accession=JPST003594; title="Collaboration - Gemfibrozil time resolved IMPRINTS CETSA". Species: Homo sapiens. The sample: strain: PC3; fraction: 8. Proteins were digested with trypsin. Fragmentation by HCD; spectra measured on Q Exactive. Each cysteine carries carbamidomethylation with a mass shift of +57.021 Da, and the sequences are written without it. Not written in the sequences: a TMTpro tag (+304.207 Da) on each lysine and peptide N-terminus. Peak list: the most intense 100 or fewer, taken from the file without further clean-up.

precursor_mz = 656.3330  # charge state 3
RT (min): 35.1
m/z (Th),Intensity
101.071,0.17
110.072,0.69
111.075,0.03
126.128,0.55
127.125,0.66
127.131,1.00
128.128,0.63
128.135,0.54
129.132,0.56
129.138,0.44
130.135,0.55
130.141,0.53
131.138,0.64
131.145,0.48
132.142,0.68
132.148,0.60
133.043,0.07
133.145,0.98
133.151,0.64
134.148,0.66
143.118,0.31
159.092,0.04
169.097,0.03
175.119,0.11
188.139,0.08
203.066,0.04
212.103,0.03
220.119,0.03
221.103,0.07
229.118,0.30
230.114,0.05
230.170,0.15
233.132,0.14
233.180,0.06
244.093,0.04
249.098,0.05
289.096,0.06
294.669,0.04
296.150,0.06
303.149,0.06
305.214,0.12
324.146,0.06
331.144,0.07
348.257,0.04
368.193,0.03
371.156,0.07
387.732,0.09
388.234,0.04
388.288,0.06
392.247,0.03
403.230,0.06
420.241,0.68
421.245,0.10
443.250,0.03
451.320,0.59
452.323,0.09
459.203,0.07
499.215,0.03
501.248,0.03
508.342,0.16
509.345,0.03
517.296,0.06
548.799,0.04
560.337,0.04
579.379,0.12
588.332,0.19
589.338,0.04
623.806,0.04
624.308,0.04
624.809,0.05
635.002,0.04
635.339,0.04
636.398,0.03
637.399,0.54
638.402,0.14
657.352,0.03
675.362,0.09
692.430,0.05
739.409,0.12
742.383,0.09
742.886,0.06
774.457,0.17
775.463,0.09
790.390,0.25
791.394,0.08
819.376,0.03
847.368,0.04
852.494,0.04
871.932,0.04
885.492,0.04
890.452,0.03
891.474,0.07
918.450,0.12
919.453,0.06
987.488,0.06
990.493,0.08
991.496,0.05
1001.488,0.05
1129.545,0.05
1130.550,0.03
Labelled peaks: 451.32 y1 +K; 637.40 y2 +W; 774.46 y3 +H; 387.73 y3 2+; 420.24 b1 +D; 517.30 b2 +P; 588.33 b3 +A; 675.36 b4 +S; 790.39 b5 +D; 918.45 b6 +Q; 885.49 y4-NH3; 443.25 y4-NH3 2+; 1001.49 b7-CH4SO; 1129.55 b8-CH4SO; 392.25 a1; 560.34 a3; 890.45 a6; 635.00 precursor-CH4SO 3+; 169.10 int. PA; 203.07 int. SD; 244.09 int. DQ; 296.15 int. HW-CO; 324.15 int. HW; 371.16 int. PASD; 499.22 int. PASDQ; 101.07 imm(Q); 110.07 imm(H); 159.09 imm(W); 305.21 intact tag; 126.13 tag reporter; 127.13 tag reporter; 127.13 tag reporter; 128.13 tag reporter; 128.14 tag reporter; 129.13 tag reporter; 129.14 tag reporter; 130.14 tag reporter; 130.14 tag reporter; 131.14 tag reporter; 131.15 tag reporter; 132.14 tag reporter; 132.15 tag reporter; 133.15 tag reporter; 133.15 tag reporter; 134.15 tag reporter; 111.08 imm(H) isotope; 388.23 y3 2+ isotope; 421.25 b1 isotope; 452.32 y1 isotope; 589.34 b3 isotope; 635.34 precursor-CH4SO 3+ isotope; 638.40 y2 isotope; 775.46 y3 isotope; 791.39 b5 isotope; 919.45 b6 isotope; 1130.55 b8-CH4SO isotope
ID: DPASDQM[Oxidation]QHWK
Certainty: firm
Other contenders: none in contention
Modified residues: oxidation on M7
Formula: C73[13C]14H133N19[15N]4O26S
Calculated monoisotopic mass: 1965.9864 Da
Precursor error: -4.7 ppm
Cleavages seen: 9 of 10
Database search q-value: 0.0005
Protein match: Catalase (CAT, P04040)
Organism: Homo sapiens